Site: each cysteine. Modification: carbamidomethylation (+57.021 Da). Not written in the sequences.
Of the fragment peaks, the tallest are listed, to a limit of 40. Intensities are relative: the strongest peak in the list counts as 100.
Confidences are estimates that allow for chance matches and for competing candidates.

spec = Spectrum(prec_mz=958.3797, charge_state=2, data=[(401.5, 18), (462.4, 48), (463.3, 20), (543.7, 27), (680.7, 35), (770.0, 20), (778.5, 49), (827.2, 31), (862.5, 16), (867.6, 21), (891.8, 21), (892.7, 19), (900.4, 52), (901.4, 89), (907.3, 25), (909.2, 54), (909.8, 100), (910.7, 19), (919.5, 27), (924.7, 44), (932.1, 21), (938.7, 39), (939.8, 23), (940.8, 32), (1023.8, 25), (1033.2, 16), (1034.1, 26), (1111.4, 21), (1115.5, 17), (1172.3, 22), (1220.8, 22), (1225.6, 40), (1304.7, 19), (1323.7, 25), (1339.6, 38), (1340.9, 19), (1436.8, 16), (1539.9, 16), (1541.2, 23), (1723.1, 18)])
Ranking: {"FDS[Phospho]FNSN[Deamidated]NNDAFSLSR": "60%", "FDS[Phospho]FNSNN[Deamidated]NDAFSLSR": "15%", "FDS[Phospho]FN[Deamidated]SNNNDAFSLSR": "15%", "FDS[Phospho]FNSNNN[Deamidated]DAFSLSR": "5%"}
Measured neutral mass: 1914.745 Da
Ion assignments, taking the likeliest candidate:
ion	m/z
y4	462.4
y4 M+1	463.3
y6	680.7
b6	778.5
y14^2	827.2
precursor-98^2	909.8
y9	1023.8
y11	1225.6
y12	1339.6
b12-18	1436.8

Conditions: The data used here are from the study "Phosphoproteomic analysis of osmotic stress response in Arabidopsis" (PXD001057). The analysed material came from Arabidopsis thaliana. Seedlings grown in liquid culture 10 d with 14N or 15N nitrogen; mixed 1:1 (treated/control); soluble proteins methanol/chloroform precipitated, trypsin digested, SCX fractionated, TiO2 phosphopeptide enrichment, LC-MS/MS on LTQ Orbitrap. Recorded for this sample: strain: Columbia-0; genotype: wild type; time: 10 d growth, 5 min treatment; medium: modified Murashige and Skoog liquid medium with 1% sucrose; extract: soluble fraction, phosphopeptides enriched by TiO2; fraction: SCX fraction 4. The instrument used was LTQ Orbitrap. MS2 resolution: low (0.5 m/z tolerance).